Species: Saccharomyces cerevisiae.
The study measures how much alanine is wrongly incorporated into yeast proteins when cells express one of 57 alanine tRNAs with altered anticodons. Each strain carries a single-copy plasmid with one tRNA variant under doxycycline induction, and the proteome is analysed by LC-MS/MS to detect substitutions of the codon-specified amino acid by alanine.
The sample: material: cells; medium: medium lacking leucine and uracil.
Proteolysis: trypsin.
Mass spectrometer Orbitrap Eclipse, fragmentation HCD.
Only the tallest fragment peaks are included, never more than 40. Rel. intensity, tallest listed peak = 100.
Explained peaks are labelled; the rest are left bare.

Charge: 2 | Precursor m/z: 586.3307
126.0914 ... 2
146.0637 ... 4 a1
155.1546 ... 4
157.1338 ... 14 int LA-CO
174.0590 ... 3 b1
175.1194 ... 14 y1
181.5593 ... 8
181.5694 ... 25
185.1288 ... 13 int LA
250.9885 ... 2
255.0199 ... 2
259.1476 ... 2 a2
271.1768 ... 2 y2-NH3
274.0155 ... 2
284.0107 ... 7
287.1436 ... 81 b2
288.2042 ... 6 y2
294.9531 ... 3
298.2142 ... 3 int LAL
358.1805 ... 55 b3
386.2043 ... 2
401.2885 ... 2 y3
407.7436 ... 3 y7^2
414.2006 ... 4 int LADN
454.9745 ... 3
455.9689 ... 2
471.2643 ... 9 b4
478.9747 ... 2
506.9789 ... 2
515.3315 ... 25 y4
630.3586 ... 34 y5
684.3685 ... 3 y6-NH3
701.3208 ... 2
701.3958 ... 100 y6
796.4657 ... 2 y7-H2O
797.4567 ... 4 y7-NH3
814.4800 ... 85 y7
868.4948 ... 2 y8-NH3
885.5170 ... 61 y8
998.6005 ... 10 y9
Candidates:
1. (+42.01)-MLALADNILR | 0.99
Modifications: acetylation on the N-terminus
Error: +3.2 ppm
Explained intensity: 89%
Bond coverage: 9 of 9
From protein: Non-classical export protein 2 (NCE102, Q12207)
Residues: 1-10
Species: Saccharomyces cerevisiae